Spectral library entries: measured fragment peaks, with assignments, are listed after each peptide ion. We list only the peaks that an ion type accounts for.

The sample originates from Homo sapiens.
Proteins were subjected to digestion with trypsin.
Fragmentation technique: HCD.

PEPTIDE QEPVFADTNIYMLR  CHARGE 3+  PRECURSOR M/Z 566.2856
120.081 = 11 imm. F / 136.076 = 9 imm. Y / 158.093 = 3 y(1)-NH3 / 169.134 = 20 internal PV-CO / 175.120 = 23 y(1) / 187.072 = 3 internal AD
191.119 = 3 internal FA-CO / 197.129 = 9 internal PV / 198.088 = 2 internal TN-H2O / 199.072 = 5 internal DT-H2O / 216.099 = 6 internal TN / 217.083 = 3 internal DT
219.114 = 6 internal FA / 230.115 = 5 a(2) / 240.099 = 10 b(2)-H2O / 241.082 = 5 b(2)-NH3 / 258.109 = 6 b(2) / 267.117 = 4 internal YM-CO
271.177 = 8 y(2)-NH3 / 288.204 = 10 y(2) / 295.112 = 5 internal YM / 334.141 = 6 internal FAD / 337.152 = 3 b(3)-H2O / 338.135 = 6 b(3)-NH3
344.198 = 8 internal PVF / 391.200 = 3 internal NIY / 402.217 = 4 y(3)-NH3 / 415.236 = 4 internal PVFA / 419.245 = 42 y(3) / 436.222 = 11 b(4)-H2O
437.205 = 10 b(4)-NH3 / 454.232 = 5 b(4) / 530.264 = 15 internal PVFAD / 582.309 = 100 y(4) / 601.300 = 9 b(5) / 654.328 = 6 b(6)-H2O
672.338 = 6 b(6) / 695.393 = 23 y(5) / 769.353 = 6 b(7)-H2O / 787.365 = 3 b(7) / 792.411 = 5 y(6)-NH3 / 809.437 = 11 y(6)
893.459 = 4 y(7)-NH3 / 910.485 = 3 y(7) / 984.446 = 3 b(9)-H2O / 1002.456 = 3 b(9) / 1008.488 = 4 y(8)-NH3
Reliability: near certain, 99%